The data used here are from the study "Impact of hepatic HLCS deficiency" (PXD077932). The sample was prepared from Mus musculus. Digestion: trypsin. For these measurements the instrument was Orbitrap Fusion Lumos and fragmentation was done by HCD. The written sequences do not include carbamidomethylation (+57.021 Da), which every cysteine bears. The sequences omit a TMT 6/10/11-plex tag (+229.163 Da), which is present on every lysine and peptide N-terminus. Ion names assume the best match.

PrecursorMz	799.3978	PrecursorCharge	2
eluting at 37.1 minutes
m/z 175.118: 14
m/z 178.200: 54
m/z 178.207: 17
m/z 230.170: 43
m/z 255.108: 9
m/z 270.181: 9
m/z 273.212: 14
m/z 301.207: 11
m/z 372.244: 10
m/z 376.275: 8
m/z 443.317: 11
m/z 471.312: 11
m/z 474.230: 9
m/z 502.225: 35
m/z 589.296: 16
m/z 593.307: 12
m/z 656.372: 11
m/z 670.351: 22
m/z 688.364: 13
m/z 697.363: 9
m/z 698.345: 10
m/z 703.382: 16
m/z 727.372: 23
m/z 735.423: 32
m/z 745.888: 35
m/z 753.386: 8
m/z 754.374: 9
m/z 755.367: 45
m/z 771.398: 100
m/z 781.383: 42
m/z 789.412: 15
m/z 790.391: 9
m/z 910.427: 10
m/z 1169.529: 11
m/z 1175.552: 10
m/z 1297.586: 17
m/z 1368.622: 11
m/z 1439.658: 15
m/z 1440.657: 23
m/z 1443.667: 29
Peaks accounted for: 175.118 = y1, 230.170 = intact tag, 273.212 = a1, 301.207 = b1, 589.296 = b4, 593.307 = y5, 670.351 = b5-H2O, 688.364 = b5, 771.398 = b6-H2O, 789.412 = b6, 790.391 = parent-H2O++, 910.427 = y8, 1169.529 = y10, 1175.552 = b10-H2O, 1297.586 = y12
Candidate peptides:
* AGACVTSESTVMR [high, 98%]
Modifications: only the fixed ones
Chemical formula: C61[13C]4H113N18[15N]O23S2
Monoisotopic mass: 1596.7803 Da
Mass error: +0.5 ppm
Protein's organism: Mus musculus
Measured neutral mass: 1596.781 Da
Order not shown by the fragments: G2-A3, S7-E8, S9-M12